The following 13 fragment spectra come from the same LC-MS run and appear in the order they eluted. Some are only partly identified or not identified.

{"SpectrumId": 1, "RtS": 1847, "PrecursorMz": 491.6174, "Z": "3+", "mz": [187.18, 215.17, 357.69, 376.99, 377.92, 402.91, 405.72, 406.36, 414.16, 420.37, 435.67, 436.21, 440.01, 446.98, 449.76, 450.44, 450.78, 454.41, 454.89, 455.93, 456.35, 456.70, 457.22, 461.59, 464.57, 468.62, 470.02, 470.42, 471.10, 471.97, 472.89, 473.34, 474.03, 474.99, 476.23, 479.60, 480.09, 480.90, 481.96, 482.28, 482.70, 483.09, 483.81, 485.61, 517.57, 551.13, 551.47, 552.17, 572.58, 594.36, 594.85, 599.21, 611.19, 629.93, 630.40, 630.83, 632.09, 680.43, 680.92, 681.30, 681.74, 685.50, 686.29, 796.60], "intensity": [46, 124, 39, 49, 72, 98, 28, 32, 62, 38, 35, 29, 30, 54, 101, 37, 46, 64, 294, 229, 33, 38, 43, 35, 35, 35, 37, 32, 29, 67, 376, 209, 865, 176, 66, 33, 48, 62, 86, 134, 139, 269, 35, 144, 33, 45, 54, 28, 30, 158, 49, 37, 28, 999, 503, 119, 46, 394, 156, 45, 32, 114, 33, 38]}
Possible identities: {"ITASSDLAPVKGSVK": "90%"}
Modified residues: none; Backbone bonds with an ion: 4 of 14; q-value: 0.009
Explained peaks: y13^2 = 629.93, y14^2 = 680.43, y12^2 = 594.36, parent-18^3 = 485.61, b2 = 215.17, y9^2 = 449.76

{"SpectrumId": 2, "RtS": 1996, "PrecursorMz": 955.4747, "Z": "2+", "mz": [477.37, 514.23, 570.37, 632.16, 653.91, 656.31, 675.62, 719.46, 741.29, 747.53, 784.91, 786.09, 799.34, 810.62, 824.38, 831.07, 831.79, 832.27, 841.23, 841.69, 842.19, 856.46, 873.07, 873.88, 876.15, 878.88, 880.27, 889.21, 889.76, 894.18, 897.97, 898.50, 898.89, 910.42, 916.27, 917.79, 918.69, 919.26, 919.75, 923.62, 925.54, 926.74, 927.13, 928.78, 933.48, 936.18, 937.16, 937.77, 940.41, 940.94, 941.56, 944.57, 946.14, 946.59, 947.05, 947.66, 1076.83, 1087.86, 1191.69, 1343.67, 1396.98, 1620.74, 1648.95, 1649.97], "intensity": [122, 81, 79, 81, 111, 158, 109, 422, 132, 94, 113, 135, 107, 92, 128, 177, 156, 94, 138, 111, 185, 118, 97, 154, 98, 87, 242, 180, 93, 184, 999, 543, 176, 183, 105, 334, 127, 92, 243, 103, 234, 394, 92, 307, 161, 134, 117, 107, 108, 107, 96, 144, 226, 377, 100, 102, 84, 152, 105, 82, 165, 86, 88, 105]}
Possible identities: {"DRLENIHIAESGPSESR": "99%"}
Modified residues: none; Backbone bonds with an ion: 6 of 16; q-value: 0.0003
Explained peaks: y16^2 = 897.97, y7 = 719.46, parent-18^2 = 946.59, y9 = 919.75, y13 = 1396.98, b15 isotope = 1649.97, b10 = 1191.69, b15 = 1648.95, b7 = 878.88

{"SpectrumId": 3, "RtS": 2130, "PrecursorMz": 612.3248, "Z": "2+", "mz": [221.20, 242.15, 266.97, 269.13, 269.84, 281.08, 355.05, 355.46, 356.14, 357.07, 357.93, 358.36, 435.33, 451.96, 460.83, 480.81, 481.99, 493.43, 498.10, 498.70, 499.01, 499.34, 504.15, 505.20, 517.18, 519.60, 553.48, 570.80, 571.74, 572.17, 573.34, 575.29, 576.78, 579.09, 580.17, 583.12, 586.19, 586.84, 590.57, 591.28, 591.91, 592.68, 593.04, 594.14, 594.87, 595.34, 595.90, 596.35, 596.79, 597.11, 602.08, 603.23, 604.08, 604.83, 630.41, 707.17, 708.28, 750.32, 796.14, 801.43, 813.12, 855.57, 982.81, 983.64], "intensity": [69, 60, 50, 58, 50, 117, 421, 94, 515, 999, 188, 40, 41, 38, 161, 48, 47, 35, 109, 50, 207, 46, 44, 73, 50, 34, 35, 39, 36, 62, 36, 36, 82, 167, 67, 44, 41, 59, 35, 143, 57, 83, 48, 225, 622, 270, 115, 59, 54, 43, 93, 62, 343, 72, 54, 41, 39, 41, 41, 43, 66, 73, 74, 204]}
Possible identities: {"IQQFLTSSSGR": "90%"}
Modified residues: none; Backbone bonds with an ion: 3 of 10; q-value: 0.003
Explained peaks: y6 = 594.14, b2 = 242.15, b5 = 630.41, b4 = 517.18, b7-17 = 801.43

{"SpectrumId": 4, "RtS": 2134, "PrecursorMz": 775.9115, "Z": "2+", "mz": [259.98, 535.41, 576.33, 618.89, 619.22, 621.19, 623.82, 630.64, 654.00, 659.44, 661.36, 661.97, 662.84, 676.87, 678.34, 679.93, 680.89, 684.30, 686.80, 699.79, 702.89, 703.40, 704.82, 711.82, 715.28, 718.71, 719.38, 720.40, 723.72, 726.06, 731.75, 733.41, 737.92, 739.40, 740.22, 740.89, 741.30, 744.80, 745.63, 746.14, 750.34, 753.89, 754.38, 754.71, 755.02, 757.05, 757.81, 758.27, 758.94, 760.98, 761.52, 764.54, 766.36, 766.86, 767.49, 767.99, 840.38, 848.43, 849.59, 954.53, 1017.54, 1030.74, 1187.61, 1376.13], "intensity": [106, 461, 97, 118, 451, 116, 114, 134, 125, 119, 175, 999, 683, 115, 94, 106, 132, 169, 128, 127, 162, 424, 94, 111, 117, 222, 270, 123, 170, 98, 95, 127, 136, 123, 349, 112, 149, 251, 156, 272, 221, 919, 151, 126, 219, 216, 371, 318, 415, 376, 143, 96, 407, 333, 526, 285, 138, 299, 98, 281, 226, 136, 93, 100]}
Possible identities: {"[+42.0106]-GSKPWLHPAPQYK": "90%"}
Modified residues: acetylation on the N-terminus; Backbone bonds with an ion: 4 of 12; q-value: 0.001
Explained peaks: y4 = 535.41, y10^2 = 619.22, y6 = 703.40, parent-18^2 = 766.86, b7 = 848.43, y7 = 840.38, b7 isotope = 849.59

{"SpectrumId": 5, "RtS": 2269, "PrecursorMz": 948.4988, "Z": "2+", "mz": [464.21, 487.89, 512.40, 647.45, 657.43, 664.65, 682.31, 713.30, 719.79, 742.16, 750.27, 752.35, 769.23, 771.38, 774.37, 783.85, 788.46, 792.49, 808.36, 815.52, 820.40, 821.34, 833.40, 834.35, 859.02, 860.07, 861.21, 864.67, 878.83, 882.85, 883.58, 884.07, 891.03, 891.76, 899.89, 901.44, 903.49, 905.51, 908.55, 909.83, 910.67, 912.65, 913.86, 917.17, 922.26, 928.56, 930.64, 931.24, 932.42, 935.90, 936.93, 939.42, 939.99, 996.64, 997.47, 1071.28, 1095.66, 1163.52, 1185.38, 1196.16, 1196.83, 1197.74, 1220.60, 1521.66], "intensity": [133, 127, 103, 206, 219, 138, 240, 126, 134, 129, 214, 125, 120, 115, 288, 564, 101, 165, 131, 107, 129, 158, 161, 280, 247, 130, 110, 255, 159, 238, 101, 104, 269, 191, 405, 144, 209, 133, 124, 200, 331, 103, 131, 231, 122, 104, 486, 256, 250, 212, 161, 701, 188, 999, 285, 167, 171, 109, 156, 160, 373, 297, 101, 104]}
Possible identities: {"EAEVGTLTVPTHSSQIAR": "90%"}
Modified residues: none; Backbone bonds with an ion: 5 of 17; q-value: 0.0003
Explained peaks: y9 = 996.64, parent-18^2 = 939.42, y15^2 = 783.85, y8 = 899.89, y11 = 1196.83, y11 isotope = 1197.74, y9 isotope = 997.47, y10 = 1095.66

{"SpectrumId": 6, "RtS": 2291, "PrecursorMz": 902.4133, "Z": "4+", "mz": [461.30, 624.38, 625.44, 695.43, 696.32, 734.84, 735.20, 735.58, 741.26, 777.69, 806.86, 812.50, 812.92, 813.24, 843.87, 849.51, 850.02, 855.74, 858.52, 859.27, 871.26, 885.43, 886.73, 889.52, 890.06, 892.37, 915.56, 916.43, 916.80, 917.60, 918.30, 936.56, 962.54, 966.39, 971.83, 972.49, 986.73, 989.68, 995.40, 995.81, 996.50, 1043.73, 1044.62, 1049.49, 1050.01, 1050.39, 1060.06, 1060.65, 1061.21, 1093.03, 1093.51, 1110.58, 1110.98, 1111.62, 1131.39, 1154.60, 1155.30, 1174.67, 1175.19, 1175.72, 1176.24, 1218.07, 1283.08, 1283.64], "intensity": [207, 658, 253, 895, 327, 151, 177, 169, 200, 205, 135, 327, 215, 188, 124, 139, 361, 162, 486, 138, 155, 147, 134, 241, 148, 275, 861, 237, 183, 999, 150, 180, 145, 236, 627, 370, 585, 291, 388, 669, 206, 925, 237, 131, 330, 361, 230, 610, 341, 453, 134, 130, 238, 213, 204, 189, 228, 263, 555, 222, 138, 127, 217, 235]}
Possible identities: {"EVLKQENSEGAQEHQYTFTQSEQGYAYENAK": "90%"}
Modified residues: none; Backbone bonds with an ion: 11 of 30; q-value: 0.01
Explained peaks: y9 = 1043.73, y6 = 695.43, y8 = 915.56, y5 = 624.38, b25^3 = 971.83, b17^2 = 986.73, y7 = 858.52, b26^3 = 995.40, b21^3 = 812.50, y6 isotope = 696.32, b20^2 = 1174.67, y5 isotope = 625.44, y8 isotope = 916.43, y9 isotope = 1044.62, b18^2 = 1060.06, y4 = 461.30, y10-18 or b30^3 = 1154.60, b19^2 = 1110.58, b21^2 = 1218.07

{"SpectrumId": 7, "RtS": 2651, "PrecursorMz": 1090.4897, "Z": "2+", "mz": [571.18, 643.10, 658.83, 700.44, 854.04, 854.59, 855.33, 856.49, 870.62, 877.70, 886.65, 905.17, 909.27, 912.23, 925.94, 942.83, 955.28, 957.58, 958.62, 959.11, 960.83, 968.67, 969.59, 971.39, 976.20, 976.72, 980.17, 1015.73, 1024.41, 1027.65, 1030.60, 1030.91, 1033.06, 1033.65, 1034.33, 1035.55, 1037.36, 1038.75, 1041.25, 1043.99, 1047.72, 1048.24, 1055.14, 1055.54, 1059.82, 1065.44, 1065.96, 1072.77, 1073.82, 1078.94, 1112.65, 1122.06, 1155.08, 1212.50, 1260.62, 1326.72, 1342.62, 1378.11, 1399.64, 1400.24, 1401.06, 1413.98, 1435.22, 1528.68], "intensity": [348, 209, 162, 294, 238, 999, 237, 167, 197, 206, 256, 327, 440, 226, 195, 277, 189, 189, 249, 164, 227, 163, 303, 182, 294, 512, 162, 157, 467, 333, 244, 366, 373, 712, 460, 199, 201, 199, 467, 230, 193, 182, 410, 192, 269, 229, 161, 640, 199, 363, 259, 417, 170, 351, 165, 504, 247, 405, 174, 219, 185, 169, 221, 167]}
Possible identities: {"SC[+57.0215]YNQQGPLYDPSVSSSYK": "90%"}
Modified residues: carbamidomethylation on C2; Backbone bonds with an ion: 5 of 18; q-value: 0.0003
Explained peaks: y8 = 854.59, b11 = 1326.72, y5 = 571.18, y9 = 969.59, y13^2 = 700.44, y12 = 1342.62, b9-18 = 1030.60, y13 = 1399.64

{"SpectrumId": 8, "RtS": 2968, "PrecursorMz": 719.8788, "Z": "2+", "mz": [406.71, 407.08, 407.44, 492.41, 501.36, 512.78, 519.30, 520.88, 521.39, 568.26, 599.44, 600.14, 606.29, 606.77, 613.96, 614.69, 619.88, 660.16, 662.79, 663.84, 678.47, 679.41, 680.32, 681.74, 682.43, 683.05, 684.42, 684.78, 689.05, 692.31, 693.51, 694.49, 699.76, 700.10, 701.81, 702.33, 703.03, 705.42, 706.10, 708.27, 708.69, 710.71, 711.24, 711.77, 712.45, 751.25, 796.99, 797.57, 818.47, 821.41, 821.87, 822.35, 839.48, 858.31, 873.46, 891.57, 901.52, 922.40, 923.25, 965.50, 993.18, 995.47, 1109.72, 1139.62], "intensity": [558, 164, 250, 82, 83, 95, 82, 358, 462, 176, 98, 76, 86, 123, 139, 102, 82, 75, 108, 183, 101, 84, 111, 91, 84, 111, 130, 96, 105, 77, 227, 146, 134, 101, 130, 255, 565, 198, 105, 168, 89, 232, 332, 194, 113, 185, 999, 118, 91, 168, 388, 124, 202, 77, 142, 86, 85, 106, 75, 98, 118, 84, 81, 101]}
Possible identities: {"ALVDLDGRYFGGR": "90%"}
Modified residues: none; Backbone bonds with an ion: 3 of 12; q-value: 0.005
Explained peaks: y7^2 = 406.71, y9^2 = 520.88, parent-18^2 = 711.24, b7 or y12^2 = 684.42, y5 = 599.44

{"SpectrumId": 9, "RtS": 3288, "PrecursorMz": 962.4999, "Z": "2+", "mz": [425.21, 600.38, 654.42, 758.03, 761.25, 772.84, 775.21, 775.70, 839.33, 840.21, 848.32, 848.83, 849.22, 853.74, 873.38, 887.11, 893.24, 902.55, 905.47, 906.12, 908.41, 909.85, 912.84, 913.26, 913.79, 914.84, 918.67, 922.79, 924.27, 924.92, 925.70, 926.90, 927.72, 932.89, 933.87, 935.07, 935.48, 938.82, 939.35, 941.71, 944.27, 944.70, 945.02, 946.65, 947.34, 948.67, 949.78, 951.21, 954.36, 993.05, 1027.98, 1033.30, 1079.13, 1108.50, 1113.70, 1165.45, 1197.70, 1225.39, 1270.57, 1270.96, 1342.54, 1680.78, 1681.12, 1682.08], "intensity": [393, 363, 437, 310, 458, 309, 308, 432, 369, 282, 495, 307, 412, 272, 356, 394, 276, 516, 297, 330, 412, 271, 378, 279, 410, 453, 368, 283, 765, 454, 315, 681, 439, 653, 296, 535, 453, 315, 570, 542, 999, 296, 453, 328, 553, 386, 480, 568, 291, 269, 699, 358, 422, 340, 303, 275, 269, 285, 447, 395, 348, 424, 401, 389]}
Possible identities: {"FVYLMGADDVNVDKIPK": "90%"}
Modified residues: none; Backbone bonds with an ion: 6 of 16; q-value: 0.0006
Explained peaks: y12 = 1270.57, b5 = 654.42, b15 = 1680.78, y8 = 912.84, y5 = 600.38, y14^2 = 758.03, parent-17^2 = 954.36, b11 = 1225.39, a11 = 1197.70

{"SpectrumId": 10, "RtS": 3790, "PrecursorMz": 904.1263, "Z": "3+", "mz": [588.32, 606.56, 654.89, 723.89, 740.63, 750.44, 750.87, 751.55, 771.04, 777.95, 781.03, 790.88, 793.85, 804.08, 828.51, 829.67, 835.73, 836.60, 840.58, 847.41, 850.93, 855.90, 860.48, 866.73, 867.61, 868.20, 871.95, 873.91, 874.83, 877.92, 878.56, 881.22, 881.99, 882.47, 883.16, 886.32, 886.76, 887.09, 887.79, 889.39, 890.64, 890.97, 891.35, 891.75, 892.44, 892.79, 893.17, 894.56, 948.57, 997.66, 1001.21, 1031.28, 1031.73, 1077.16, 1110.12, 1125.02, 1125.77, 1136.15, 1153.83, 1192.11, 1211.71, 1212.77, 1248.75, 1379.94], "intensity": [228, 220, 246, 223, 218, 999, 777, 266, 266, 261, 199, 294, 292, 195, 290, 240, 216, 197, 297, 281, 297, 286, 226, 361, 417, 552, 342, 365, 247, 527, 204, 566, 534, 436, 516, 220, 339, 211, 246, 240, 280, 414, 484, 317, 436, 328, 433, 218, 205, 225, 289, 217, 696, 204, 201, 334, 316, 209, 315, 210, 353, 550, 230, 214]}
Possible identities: {"TLLVLTHAQFSPPDELSYETFSSK": "90%"}
Modified residues: none; Backbone bonds with an ion: 7 of 23; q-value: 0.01
Explained peaks: y13^2 = 750.44, y15^2 = 867.61, b11 = 1211.71, y14^2 = 793.85, b12^2 = 654.89, y22^2 = 1248.75, b11^2 = 606.56, y21^2 = 1192.11, y8 = 948.57

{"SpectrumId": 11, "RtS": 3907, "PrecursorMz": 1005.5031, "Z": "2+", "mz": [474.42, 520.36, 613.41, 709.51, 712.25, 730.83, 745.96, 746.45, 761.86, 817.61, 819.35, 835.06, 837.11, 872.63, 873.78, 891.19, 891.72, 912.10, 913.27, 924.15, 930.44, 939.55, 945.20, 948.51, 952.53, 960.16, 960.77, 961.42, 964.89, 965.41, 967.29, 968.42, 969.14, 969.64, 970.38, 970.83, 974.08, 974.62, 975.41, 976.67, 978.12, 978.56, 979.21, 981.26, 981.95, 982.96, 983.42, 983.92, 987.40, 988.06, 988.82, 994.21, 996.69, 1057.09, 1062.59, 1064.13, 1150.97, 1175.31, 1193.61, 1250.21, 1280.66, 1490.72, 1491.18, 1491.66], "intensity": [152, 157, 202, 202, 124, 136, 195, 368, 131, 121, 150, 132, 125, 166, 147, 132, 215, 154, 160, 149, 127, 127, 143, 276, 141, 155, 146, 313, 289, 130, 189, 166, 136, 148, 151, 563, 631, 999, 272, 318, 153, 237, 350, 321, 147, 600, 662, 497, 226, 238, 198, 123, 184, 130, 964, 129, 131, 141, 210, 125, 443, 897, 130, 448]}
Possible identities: {"FGVSEPISMGGPTEFDVIK": "90%"}
Modified residues: none; Backbone bonds with an ion: 5 of 18; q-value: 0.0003
Explained peaks: y10 = 1062.59, y14 = 1490.72, y12 = 1280.66, y8 or b9 = 948.51, b10-18 = 987.40, y11 = 1193.61, y14^2 = 745.96, parent-18^2 = 996.69, b5 = 520.36, y4 = 474.42, b9-18 = 930.44

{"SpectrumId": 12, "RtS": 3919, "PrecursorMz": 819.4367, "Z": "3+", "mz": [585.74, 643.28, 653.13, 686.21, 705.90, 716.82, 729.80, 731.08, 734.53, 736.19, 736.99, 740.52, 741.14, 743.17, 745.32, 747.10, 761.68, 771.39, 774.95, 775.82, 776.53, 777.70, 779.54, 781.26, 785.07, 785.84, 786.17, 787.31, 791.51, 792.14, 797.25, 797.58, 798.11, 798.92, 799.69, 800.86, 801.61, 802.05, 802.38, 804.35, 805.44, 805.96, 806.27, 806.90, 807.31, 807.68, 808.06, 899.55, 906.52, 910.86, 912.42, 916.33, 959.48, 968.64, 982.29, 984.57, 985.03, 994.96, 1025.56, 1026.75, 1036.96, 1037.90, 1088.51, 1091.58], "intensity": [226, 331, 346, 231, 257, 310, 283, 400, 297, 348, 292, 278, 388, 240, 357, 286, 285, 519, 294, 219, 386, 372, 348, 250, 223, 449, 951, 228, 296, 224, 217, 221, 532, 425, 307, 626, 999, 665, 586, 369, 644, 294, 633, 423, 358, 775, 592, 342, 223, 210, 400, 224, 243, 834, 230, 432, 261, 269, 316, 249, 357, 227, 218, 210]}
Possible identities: {"EQQPQKNIFNGFGPEVIAQALK": "60%"}
Explained peaks: y9 = 968.64, y6 or b11^2 = 643.28, y10 = 1025.56, b12^2 = 716.82, y10 isotope = 1026.75

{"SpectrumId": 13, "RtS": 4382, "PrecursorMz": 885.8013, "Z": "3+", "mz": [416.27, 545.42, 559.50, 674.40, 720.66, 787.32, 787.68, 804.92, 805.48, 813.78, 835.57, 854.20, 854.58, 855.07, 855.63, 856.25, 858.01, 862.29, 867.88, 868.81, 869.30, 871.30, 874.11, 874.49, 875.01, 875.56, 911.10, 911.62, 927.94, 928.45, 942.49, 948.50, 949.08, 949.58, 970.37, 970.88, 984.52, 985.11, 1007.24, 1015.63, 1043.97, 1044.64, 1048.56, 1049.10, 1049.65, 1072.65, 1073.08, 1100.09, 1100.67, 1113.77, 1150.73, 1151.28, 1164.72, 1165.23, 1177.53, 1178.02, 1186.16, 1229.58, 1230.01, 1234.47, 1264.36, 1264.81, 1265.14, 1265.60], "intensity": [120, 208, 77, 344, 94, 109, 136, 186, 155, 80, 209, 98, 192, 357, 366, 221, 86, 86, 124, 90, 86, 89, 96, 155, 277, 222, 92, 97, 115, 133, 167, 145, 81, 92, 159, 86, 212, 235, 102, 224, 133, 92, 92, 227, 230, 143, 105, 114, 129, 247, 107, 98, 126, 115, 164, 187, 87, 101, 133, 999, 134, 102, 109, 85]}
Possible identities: {"KAEEIFGGDNRDLYVIFEGLITR": "90%"}
Modified residues: none; Backbone bonds with an ion: 7 of 22; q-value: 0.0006
Explained peaks: y14^2 = 855.07, b18^2 = 1049.10, b17^2 = 984.52, y7 = 835.57, b15^2 = 854.58, b14^2 = 804.92, y8 = 948.50, y22^2 = 1264.36, b16^2 = 911.10, y5 = 559.50

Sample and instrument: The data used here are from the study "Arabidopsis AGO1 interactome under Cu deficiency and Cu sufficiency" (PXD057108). Origin (species): Arabidopsis thaliana. Recorded for this sample: strain: Col-0; material: seedlings; time: 12 days growth; extract: Strep-Tactin affinity purification of TST-AGO1 complexes. Enzyme: trypsin. Peptides were fragmented with CID and the spectra were recorded on Orbitrap Fusion. Low-resolution MS/MS; allow 0.5 m/z on fragment masses.